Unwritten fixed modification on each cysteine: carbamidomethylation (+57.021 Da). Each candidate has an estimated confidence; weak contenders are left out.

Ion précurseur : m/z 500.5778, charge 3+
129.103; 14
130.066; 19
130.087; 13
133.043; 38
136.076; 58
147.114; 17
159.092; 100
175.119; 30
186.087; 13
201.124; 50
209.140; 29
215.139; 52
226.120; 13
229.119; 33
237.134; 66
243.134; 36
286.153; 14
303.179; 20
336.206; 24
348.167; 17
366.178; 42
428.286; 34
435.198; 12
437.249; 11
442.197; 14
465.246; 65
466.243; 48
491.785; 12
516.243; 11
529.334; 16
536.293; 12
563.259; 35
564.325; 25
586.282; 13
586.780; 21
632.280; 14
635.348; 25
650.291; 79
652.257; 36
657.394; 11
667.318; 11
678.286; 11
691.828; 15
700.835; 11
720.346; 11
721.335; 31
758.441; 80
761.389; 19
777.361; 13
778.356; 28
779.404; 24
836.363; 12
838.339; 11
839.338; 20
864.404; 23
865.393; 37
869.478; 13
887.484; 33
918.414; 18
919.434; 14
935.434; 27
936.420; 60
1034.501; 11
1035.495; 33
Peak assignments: y1 +R at 175.12; y2 +Q at 303.18; y3 +Y at 466.24; y4 +N(-nh3) at 563.26; y5 +S at 650.29; y6 +A at 721.34; y7 +G at 778.36; y8 +S at 865.39; y9 +A at 936.42; y10 +V at 1035.50; y11^2 +H at 586.78; y13^2 +EV at 700.84; b2 +VE at 229.12; b4 +VH at 465.25; b5 +V at 564.33; b6 +A at 635.35; b8 +SG at 779.40; b11 +ASN(-nh3) at 1034.50; y2-NH3 at 286.15; y5-H2O at 632.28; y9-H2O at 918.41; y13-H2O^2 at 691.83; b8-H2O at 761.39; a2 at 201.12; a4 at 437.25; internal VH-CO at 209.14; internal VH at 237.13; internal VHV at 336.21; internal EVH-H2O at 348.17; internal EVH at 366.18; imm(Y) at 136.08
Suggested sequence: VEVHVASGASN(-nh3)YQR, probability 75%
Precursor neutral mass: 1498.712 Da

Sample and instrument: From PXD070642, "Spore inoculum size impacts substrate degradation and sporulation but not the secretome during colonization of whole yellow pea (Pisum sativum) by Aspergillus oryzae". Species listed for the study: Lathyrus oleraceus and Aspergillus oryzae RIB40. Sample details: material: aqueous extract of colonized pea; time: 7 days; medium: whole yellow pea (solid-state fermentation). Digestion of the proteins employed trypsin. Instrument = Orbitrap Exploris 480.